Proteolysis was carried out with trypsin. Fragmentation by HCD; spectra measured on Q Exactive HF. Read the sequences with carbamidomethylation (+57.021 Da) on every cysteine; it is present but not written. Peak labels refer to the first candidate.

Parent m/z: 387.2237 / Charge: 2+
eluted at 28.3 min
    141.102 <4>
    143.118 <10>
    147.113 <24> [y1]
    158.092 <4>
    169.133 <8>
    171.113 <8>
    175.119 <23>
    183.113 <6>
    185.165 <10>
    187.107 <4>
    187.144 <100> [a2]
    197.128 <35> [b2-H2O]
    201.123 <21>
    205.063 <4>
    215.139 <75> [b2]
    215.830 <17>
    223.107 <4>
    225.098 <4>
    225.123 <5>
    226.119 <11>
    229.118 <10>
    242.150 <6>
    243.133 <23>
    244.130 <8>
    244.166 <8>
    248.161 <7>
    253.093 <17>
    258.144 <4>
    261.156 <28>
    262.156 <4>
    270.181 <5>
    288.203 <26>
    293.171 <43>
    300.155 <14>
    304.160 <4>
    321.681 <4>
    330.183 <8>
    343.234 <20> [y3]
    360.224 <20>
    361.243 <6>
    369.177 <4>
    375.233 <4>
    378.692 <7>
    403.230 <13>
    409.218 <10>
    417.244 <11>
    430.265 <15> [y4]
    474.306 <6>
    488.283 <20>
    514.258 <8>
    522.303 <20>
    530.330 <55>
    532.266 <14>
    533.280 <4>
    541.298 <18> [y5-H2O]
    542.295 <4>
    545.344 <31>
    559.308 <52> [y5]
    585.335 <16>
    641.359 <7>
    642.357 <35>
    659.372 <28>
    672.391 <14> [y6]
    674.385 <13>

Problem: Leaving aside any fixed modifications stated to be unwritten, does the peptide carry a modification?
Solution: Nope.

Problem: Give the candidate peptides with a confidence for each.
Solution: TLESPVK
Certainty: almost certain, 98%
Looks chimeric with: LEGIVNK [z=2] - 243.133 = b2, 261.156 = y2, 300.155 = b3, 360.224 = y3, 530.330 = y5, 659.372 = y6